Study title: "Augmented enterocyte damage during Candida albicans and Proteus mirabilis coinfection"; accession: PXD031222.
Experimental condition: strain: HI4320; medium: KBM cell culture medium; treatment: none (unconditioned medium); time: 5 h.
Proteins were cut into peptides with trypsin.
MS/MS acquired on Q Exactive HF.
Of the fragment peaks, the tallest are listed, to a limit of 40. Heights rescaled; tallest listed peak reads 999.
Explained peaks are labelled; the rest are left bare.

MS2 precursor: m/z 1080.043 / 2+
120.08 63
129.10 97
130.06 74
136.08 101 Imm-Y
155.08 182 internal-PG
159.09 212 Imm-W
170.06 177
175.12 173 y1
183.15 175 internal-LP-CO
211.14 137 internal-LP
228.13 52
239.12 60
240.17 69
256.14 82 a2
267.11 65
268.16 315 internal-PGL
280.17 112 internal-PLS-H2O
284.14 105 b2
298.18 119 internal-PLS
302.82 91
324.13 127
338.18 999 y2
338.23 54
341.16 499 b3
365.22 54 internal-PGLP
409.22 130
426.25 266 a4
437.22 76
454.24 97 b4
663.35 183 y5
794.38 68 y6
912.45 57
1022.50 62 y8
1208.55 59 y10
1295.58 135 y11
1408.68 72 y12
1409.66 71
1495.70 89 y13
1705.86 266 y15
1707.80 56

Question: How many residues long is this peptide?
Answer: 19 amino acid residues.

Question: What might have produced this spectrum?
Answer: WPGLPLSLSGEEVMPLDYR 99%

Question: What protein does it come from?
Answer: Phosphoserine phosphatase (serB, B4EWX5, Proteus mirabilis), residues 17 to 35.

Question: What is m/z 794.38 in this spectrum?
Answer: The peak at m/z 794.38 belongs to y6, i.e. the last 6 residues (MPLDYR), charge 1+.

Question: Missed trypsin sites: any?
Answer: No, none.

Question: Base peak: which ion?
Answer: It is y2 at m/z 338.18: the last 2 residues (YR), charge 1+.